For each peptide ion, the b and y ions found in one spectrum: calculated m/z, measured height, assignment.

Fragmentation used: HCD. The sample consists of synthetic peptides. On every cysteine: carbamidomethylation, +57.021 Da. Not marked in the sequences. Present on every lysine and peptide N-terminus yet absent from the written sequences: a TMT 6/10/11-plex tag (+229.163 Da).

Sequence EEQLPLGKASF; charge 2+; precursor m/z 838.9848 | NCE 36
166.086 | 1 y1
359.213 | 29 b1
474.789 | 2 y7++
488.255 | 43 b2
616.314 | 100 b3
677.411 | 26 b8++
681.413 | 9 y4
712.929 | 12 b9++
729.398 | 64 b4
738.435 | 27 y5
756.445 | 8 b10++
826.451 | 6 b5
851.519 | 7 y6
939.535 | 9 b6
948.572 | 77 y7
996.556 | 5 b7
1061.656 | 10 y8
1189.714 | 5 y9
1318.757 | 5 y10

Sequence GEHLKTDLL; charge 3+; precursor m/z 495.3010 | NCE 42
132.102 | 4 y1
245.186 | 3 y2
277.150 | 53 b3++
287.192 | 9 b1
333.692 | 6 b4++
416.234 | 100 b2
512.321 | 9 b5++
553.293 | 71 b3
562.845 | 1 b6++
620.359 | 20 b7++
666.377 | 5 b4
818.518 | 4 y5

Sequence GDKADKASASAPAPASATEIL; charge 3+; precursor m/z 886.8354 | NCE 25
245.186 | 18 y2
473.274 | 11 b5++
801.435 | 16 y8
809.972 | 13 b10++
845.491 | 39 b11++
929.536 | 100 b13++
1013.580 | 24 b15++
1057.096 | 18 b16++
1092.615 | 34 b17++
1143.139 | 13 b18++
1207.660 | 53 b19++